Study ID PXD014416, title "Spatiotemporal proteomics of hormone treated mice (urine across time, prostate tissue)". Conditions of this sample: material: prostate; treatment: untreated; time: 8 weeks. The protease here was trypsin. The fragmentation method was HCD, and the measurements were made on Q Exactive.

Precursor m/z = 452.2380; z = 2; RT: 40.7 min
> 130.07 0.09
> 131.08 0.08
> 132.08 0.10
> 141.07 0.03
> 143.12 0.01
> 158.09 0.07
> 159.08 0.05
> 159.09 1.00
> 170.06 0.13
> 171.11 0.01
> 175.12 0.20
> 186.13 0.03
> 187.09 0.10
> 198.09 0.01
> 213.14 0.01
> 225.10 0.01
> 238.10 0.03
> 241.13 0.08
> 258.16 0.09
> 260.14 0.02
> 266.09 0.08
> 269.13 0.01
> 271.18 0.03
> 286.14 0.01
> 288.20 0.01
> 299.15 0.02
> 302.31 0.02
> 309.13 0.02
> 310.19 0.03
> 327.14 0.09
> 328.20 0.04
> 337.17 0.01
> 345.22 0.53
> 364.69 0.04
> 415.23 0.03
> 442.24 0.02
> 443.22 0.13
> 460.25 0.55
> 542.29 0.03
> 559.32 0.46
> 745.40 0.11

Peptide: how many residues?
Its length is 8 residues.

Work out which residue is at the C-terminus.
Arginine, i.e. R.

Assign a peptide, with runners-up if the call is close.
GTWVN(deam)GLR - 99%

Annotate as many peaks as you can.
a2 131.08; b2-18 141.07; internal GL-28 143.12; y1-17 158.09; b2 159.08; Imm-W 159.09; internal GL 171.11; y1 175.12; y2-17 271.18; internal N(deam)GL 286.14; y2 288.20; b3-18 327.14; y3-17 328.20; y3 345.22; y6-17^2+ 364.69; y4-18 442.24; y4 460.25; y5-17 542.29; y5 559.32; y6 745.40

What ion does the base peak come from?
It is Imm-W at m/z 159.09: the immonium ion of tryptophan.

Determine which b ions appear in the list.
b2.